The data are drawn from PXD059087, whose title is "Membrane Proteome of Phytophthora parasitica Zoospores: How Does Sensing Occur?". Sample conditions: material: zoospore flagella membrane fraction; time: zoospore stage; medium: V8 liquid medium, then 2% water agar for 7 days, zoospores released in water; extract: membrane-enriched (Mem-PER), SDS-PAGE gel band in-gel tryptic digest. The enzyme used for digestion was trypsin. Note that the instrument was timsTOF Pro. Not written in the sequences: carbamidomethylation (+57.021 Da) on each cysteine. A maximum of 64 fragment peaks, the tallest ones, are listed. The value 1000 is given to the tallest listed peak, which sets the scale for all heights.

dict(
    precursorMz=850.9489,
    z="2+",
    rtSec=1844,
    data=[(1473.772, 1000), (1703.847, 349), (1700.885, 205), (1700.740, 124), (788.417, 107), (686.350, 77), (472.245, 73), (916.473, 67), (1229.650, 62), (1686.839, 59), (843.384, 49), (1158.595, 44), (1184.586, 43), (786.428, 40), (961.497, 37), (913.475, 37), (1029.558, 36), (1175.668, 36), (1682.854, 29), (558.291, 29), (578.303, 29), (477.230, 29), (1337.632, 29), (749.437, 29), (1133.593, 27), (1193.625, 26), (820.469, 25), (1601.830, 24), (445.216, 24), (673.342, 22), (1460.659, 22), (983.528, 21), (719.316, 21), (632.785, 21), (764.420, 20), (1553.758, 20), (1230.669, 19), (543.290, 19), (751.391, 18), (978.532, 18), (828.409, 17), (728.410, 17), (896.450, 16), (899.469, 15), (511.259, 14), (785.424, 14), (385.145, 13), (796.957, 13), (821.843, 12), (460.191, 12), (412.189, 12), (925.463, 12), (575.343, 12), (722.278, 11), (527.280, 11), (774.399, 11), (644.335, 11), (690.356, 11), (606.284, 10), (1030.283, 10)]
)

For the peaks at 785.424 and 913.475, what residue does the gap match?
Between the peaks lies a gap of 128.051, matching glutamine (Q), for which the residue mass is 128.059.

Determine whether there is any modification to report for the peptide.
Yes. Mods: deamidation on Q6.

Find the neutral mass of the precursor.
1699.883 Da, which is the difference m/z − 1.00728 multiplied by 2.

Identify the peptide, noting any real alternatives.
VQPFAQ[Deamidated]LQPITDSQK
Chance of being right: 99%

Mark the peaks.
477.230 y4, 788.417 y7, 916.473 y8, 1029.558 y9, 1158.595 y10, 1229.650 y11, 1473.772 y13, 1601.830 y14, 543.290 b5, 785.424 b7, 913.475 b8, 673.342 y6-H2O, 896.450 b8-NH3, 1700.885 prec, 558.291 PFAQ[Deamidated]L internal, 686.350 PFAQ[Deamidated]LQ internal

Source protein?
Uncharacterized protein (L917_02783, W2LV32), residues 29 to 43 (shared; other genes: 2).

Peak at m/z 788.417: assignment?
m/z 788.417: y7, the last 7 residues (PITDSQK), charge 1+.